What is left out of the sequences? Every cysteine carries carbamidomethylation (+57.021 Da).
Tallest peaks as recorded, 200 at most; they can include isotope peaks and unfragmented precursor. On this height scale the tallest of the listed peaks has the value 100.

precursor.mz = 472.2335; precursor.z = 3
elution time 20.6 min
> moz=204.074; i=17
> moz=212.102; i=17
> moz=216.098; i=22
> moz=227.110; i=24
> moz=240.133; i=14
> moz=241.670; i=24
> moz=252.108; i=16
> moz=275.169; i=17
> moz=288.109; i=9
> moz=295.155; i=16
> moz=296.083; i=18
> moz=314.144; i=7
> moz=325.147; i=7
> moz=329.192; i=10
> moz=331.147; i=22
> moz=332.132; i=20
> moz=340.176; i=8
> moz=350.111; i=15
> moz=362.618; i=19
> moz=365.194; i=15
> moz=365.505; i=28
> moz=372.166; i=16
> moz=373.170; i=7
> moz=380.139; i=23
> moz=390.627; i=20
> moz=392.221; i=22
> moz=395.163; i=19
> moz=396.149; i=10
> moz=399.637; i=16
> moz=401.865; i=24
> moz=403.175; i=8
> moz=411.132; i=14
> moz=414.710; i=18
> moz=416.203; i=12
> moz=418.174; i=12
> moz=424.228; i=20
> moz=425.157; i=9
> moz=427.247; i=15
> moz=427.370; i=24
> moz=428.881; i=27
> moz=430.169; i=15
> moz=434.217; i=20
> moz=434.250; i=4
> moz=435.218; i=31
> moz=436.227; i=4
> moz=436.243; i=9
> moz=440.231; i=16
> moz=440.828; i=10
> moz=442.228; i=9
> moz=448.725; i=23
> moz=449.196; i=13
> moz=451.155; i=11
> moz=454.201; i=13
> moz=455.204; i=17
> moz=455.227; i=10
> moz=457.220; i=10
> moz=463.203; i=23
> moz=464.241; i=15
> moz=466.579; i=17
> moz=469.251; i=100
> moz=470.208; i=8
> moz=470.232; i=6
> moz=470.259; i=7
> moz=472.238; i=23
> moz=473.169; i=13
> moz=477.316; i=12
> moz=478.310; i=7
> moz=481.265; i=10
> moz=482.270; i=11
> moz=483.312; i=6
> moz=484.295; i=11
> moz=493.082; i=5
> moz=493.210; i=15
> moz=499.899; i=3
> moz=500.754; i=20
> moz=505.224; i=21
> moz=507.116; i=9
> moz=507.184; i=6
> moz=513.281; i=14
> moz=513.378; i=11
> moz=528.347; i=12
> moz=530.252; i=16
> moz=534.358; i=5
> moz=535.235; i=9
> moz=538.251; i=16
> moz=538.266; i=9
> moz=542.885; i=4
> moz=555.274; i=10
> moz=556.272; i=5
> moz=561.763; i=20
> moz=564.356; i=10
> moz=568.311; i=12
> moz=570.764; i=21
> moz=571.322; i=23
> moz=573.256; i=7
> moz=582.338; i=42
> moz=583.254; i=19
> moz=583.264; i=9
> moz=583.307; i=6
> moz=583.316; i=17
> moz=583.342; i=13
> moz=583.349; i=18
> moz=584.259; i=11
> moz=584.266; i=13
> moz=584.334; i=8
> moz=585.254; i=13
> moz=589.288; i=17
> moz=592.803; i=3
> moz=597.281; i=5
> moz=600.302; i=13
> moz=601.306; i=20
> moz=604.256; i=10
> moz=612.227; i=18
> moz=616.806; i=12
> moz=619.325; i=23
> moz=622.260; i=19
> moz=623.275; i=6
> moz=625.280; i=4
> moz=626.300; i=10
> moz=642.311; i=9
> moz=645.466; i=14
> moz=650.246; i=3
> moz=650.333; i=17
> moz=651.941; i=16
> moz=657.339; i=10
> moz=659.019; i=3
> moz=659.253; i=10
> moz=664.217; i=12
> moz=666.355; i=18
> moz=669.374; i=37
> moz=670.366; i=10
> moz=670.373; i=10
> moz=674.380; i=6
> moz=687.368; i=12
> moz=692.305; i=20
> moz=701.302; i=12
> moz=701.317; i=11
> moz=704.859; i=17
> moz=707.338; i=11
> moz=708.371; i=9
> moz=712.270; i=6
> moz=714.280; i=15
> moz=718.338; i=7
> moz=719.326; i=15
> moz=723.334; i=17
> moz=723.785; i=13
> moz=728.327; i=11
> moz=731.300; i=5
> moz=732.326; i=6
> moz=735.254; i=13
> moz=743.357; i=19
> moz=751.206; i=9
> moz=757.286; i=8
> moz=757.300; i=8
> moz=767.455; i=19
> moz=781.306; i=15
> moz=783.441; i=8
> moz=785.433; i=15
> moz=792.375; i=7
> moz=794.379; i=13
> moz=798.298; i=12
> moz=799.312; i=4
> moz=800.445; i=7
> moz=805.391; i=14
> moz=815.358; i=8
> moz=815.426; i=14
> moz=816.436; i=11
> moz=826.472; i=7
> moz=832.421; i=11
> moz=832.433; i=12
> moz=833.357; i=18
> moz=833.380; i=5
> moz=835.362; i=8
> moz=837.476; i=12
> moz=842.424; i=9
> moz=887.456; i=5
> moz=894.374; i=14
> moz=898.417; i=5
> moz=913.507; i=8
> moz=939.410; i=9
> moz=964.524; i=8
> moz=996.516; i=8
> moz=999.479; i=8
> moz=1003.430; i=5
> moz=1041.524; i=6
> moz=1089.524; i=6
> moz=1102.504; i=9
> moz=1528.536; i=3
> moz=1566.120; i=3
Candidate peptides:
1. NPHAYYSIGHGAK (98%)
Modifications: none; Elemental formula: C64H91N19O18; Calculated monoisotopic mass: 1413.6789 Da; Precursor mass error: -0.2 ppm; Bonds covered: 7 of 12; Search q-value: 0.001; Taxon: Candidatus Lokiarchaeum; Observed mass: 1413.679 Da
Peak identities: 212.102 b2 | 275.169 y3 | 331.147 b3-H2O | 332.132 b3-NH3 | 401.865 y11³⁺ | 403.175 b4-NH3 | 434.217 y12³⁺ | 469.251 y5 | 470.259 y5+i | 561.763 b10-H2O²⁺ | 570.764 b10²⁺ | 582.338 y6 | 583.254 b5 | 642.311 y12-NH3²⁺ | 669.374 y7 | 670.373 y7+i | 728.327 b6-H2O | 815.358 b7-H2O | 832.433 y8 | 833.357 b7

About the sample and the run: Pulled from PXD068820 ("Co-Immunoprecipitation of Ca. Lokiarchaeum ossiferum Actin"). Taxon: Candidatus Lokiarchaeum ossiferum. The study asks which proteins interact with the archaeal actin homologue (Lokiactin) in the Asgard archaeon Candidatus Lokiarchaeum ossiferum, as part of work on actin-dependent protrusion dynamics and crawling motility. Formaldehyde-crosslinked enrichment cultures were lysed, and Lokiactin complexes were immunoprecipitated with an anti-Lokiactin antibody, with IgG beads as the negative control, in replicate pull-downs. Sample details: material: formaldehyde-crosslinked cell lysate; treatment: anti-Lokiactin antibody pull-down; extract: immunoprecipitation, on-bead digest. The proteins underwent trypsin digestion. Instrument | timsTOF HT.